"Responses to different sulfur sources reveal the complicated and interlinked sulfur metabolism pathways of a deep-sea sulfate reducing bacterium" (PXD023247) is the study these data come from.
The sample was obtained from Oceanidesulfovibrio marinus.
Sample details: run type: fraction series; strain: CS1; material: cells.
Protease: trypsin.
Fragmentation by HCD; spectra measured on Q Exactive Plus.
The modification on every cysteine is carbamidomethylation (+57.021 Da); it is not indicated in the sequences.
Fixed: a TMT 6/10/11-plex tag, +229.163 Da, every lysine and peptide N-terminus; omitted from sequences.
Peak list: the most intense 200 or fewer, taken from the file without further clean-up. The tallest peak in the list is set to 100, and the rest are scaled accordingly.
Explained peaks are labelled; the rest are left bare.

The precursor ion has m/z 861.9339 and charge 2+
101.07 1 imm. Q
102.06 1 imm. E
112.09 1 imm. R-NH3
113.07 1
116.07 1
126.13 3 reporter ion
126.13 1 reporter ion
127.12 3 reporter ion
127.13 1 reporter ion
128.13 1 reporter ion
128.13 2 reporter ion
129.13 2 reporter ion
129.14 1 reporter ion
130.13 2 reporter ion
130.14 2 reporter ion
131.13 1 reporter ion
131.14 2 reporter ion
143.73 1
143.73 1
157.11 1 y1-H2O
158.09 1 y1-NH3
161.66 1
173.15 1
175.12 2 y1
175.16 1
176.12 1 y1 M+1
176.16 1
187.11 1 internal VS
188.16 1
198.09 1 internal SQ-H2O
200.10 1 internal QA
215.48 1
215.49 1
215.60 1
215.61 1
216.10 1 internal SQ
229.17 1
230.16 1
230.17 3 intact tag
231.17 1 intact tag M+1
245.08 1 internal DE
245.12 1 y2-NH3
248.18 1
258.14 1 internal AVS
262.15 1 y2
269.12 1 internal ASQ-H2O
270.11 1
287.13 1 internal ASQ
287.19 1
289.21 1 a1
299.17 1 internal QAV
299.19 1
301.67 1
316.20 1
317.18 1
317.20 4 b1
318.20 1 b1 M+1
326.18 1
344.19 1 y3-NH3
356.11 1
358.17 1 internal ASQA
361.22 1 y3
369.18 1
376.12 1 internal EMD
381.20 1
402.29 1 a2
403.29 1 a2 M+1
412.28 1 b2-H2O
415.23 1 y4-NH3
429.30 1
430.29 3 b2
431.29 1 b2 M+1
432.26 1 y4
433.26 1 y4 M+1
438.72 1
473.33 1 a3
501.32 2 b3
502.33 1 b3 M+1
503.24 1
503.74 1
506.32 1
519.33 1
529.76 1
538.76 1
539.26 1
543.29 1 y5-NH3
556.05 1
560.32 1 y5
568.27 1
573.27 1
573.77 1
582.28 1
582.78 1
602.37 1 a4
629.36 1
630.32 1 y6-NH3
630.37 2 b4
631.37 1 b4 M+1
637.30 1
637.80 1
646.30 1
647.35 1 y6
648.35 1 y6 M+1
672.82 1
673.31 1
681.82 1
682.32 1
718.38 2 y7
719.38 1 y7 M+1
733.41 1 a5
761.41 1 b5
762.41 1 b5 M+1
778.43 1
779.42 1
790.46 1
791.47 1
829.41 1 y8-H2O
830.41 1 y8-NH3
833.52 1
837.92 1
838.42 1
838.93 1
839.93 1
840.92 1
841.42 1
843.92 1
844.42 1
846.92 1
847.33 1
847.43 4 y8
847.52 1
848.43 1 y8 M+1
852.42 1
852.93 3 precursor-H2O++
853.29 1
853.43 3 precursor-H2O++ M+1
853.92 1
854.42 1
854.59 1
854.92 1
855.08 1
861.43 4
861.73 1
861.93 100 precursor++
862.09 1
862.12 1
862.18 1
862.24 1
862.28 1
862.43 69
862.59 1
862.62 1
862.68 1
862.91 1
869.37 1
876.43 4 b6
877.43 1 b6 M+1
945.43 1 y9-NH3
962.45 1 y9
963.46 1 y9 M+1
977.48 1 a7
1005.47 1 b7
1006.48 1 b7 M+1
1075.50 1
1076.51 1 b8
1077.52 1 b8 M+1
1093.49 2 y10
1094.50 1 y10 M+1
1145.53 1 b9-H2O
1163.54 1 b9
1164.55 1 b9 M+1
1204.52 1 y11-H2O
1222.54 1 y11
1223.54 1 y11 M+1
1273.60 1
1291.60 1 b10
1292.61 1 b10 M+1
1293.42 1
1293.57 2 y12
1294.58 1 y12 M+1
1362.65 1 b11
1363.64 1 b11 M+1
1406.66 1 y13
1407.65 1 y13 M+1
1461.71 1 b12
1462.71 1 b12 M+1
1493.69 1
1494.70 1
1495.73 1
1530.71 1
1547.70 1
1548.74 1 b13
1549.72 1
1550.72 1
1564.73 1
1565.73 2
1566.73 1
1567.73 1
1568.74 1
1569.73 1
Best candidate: SIAEMDEASQAVSR
Chance of being right: 0.99
Could also be: -
Explained intensity: 64%; Bond coverage: 13 of 13; Observed mass: 1721.853 Da